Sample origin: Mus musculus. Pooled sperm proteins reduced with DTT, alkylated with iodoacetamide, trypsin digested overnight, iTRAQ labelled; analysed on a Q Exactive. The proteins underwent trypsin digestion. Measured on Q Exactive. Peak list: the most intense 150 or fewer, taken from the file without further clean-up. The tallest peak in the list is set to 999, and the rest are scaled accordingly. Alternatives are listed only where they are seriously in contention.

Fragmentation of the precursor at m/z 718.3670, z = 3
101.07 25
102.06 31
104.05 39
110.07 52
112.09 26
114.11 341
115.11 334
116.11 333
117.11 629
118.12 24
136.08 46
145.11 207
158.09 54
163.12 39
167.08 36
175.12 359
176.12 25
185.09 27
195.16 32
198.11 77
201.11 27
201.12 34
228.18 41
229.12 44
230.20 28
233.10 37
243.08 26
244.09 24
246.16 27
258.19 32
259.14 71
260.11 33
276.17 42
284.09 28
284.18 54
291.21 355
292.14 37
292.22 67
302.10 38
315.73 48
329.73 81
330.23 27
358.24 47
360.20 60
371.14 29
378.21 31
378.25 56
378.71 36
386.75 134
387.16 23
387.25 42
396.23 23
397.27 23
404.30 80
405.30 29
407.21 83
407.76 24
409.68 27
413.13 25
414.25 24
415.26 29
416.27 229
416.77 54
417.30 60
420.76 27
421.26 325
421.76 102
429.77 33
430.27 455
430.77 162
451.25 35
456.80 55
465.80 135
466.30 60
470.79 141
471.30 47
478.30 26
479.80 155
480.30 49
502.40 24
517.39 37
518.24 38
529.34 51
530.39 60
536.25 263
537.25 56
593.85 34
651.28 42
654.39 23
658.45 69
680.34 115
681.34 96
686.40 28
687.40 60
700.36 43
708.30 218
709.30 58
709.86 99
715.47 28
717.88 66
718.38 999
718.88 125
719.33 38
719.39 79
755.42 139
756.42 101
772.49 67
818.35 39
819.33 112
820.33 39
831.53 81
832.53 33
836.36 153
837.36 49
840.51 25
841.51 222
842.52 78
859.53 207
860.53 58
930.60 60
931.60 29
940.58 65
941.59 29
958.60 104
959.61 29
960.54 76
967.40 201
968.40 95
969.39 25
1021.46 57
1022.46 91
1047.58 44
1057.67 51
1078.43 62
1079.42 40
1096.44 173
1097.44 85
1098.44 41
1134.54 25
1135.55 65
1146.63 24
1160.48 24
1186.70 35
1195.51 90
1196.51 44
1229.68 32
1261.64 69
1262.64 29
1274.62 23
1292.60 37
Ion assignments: 175.12 y1+ +R | 276.17 y2+ +T | 407.21 y3+ +M | 536.25 y4+ +E | 651.28 y5+ +D | 708.30 y6+ +G | 836.36 y7+ +Q | 967.40 y8+ +M | 1096.44 y9+ +E | 1195.51 y10+ +V | 417.30 b1+ +[iTRAQ4plex]-K[iTRAQ4plex] | 530.39 b2+ +I | 658.45 b3+ +Q | 329.73 b3++ | 715.47 b4+ +G | 358.24 b4++ | 772.49 b5+ +G | 386.75 b5++ | 859.53 b6+ +S | 430.27 b6++ | 958.60 b7+ +V | 479.80 b7++ | 1057.67 b8+ +V | 529.34 b8++ | 1186.70 b9+ +E | 593.85 b9++ | 158.09 y1-NH3+ | 259.14 y2-NH3+ | 518.24 y4-H2O+ | 818.35 y7-H2O+ | 819.33 y7-NH3+ | 409.68 y7-H2O++ | 1078.43 y9-H2O+ | 1079.42 y9-NH3+ | 841.51 b6-H2O+ | 421.26 b6-H2O++ | 940.58 b7-H2O+ | 470.79 b7-H2O++ | 502.40 a2+ | 831.53 a6+ | 930.60 a7+ | 201.12 int. VE-CO | 229.12 int. VE | 233.10 int. MT | 260.11 int. MQ | 284.09 int. GDE-H2O | 302.10 int. GDE | 101.07 Imm-Q | 102.06 Imm-E | 104.05 Imm-M | 112.09 Imm-R-NH3 | 145.11 whole tag | 114.11 tag reporter | 115.11 tag reporter | 116.11 tag reporter | 117.11 tag reporter | 118.12 tag reporter M+1 | 176.12 y1+ M+1 | 330.23 b3++ M+1 | 387.25 b5++ M+1 | 421.76 b6-H2O++ M+1 | 430.77 b6++ M+1 | 471.30 b7-H2O++ M+1 | 480.30 b7++ M+1 | 537.25 y4+ M+1 | 709.30 y6+ M+1 | 820.33 y7-NH3+ M+1 | 832.53 a6+ M+1 | 837.36 y7+ M+1 | 842.52 b6-H2O+ M+1 | 860.53 b6+ M+1 | 931.60 a7+ M+1 | 941.59 b7-H2O+ M+1 | 959.61 b7+ M+1 | 968.40 y8+ M+1 | 1097.44 y9+ M+1 | 1196.51 y10+ M+1
Call: [iTRAQ4plex]-K[iTRAQ4plex]IQGGSVVEMQGDEMTR
Conf.: confident, 99%
Alternatives: none in contention
Calculated mass: 2152.0860 Da; Precursor error: -3.2 ppm; Bonds covered: 16 of 16; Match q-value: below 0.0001; From protein: Isocitrate dehydrogenase [NADP] cytoplasmic (Idh1, O88844); Residues: 4-20; Protein's organism: Mus musculus; Neutral mass: 2152.079 Da; Stretches of unproven order: none